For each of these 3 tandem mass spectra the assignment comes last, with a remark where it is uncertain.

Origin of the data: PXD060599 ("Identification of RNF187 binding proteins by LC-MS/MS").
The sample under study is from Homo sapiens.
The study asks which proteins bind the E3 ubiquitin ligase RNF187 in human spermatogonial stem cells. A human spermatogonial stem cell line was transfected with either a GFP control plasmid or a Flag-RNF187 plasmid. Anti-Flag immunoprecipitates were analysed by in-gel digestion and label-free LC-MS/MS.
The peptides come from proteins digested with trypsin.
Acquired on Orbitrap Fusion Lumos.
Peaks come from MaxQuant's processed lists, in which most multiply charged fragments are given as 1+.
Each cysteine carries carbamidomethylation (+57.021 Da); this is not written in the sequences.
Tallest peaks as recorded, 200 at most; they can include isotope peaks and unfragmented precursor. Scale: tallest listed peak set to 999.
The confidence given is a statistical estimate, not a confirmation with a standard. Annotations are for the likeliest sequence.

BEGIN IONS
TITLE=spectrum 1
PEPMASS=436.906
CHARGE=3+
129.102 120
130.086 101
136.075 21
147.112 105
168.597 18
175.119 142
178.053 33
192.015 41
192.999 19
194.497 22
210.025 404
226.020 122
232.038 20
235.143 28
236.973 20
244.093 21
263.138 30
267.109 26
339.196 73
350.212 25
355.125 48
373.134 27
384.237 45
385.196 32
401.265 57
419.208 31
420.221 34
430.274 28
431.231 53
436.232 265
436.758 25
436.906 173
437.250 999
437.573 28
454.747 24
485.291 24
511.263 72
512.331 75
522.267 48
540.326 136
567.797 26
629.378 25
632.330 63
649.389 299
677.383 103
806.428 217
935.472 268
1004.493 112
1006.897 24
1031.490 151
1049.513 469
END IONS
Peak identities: 129.102 y1-H2O; 130.086 y1-NH3; 147.112 y1; 244.093 int. EN; 267.109 int. HE; 339.196 b5²⁺; 355.125 int. EEN-H2O; 373.134 int. EEN; 384.237 b3; 385.196 y6²⁺; 431.231 p-NH3³⁺; 436.906 p³⁺; 512.331 a4; 540.326 b4; 567.797 y9-H2O²⁺; 632.330 y5; 649.389 a5; 677.383 b5; 806.428 b6; 935.472 b7; 1049.513 b8
Interpretation: RLNK[+27.9949]HEENLK
Assignment confidence: 0.85
Modifications: formylation on K4
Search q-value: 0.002

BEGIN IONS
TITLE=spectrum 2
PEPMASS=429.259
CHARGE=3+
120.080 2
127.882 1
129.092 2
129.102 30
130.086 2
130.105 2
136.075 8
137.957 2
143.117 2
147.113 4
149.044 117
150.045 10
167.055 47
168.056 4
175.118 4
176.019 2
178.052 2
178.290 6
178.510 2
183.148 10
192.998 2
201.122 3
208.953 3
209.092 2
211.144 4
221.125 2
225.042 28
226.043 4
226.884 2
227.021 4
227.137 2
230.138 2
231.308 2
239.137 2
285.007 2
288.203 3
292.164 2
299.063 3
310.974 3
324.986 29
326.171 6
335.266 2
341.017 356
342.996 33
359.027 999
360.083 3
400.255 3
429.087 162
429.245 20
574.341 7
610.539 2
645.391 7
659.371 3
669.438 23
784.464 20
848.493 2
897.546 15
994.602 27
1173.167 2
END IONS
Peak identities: 129.102 y1-H2O; 130.086 y1-NH3; 130.105 y1-H2O 13C; 136.075 imm(Y); 147.113 y1; 292.164 b2; 400.255 y3; 669.438 y5; 784.464 y6; 897.546 y7; 994.602 y8
Interpretation: YKPLDLRPK[+27.9949]K
Assignment confidence: 0.35

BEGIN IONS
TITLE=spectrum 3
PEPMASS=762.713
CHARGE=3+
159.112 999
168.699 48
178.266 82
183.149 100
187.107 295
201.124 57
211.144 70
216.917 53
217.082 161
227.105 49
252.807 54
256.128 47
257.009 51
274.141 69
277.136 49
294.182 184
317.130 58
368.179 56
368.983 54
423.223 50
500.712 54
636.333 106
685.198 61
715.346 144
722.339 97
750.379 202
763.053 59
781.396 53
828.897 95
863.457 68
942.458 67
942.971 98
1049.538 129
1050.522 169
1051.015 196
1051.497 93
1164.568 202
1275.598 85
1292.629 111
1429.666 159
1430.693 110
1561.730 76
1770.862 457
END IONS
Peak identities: 159.112 a2; 183.149 int. LP-CO; 187.107 b2; 211.144 int. LP; 217.082 int. SE; 256.128 b3-H2O; 274.141 b3; 294.182 y2; 423.223 y3; 636.333 y5; 715.346 y11²⁺; 750.379 y6; 828.897 y13-NH3²⁺; 863.457 y7; 1049.538 y8; 1050.522 y17²⁺; 1051.015 y17²⁺ 13C; 1164.568 y9; 1275.598 y10-NH3; 1292.629 y10; 1429.666 y11; 1770.862 y14
Interpretation: SVSELPIMHQDWLNGK[+27.9949]EFK
Assignment confidence: 0.90
Modifications: formylation on K16
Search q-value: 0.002